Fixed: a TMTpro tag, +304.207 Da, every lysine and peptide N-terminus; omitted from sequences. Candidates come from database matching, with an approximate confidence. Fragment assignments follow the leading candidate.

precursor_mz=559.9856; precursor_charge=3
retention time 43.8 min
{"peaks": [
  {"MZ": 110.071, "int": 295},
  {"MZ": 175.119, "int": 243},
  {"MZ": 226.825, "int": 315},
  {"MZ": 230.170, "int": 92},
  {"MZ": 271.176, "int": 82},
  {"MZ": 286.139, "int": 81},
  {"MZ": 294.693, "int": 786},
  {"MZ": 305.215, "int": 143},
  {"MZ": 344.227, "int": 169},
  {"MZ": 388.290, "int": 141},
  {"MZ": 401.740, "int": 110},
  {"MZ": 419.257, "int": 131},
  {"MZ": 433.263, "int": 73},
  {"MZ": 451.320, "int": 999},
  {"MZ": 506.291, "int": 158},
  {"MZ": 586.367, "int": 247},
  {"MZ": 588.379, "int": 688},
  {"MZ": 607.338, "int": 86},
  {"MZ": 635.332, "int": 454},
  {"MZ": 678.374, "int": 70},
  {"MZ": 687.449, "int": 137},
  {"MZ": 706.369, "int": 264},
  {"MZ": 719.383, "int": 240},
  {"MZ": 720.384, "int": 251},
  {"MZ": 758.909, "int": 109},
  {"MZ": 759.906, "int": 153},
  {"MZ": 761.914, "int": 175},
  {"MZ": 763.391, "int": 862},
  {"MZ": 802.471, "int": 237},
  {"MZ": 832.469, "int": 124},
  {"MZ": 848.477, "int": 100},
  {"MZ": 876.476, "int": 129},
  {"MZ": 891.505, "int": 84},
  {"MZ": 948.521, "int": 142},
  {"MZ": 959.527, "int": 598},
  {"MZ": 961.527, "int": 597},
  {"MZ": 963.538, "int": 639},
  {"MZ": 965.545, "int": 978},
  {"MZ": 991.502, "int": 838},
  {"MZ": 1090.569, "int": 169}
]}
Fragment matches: 451.320 -> y1+ | 588.379 -> y2+ | 294.693 -> y2++ | 687.449 -> y3+ | 344.227 -> y3++ | 802.471 -> y4+ | 401.740 -> y4++ | 419.257 -> b1+ | 506.291 -> b2+ | 635.332 -> b3+ | 706.369 -> b4+ | 763.391 -> b5+ | 876.476 -> b6+ | 991.502 -> b7+ | 1090.569 -> b8+ | 607.338 -> a3+ | 678.374 -> a4+ | 848.477 -> a6+ | 286.139 -> internal GID | 110.071 -> Imm-H | 305.215 -> cleaved tag
Proposed peptide: NSEAGIDVHK
Confidence in the match: high
Modifications: only the fixed ones | Formula: C60[13C]14H122N16[15N]4O23 | Matched intensity: 57% | Bonds covered: 9 of 9 | Measured neutral mass: 1676.935 Da

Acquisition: For digestion, trypsin was used. Instrument for these spectra: Orbitrap Fusion Lumos.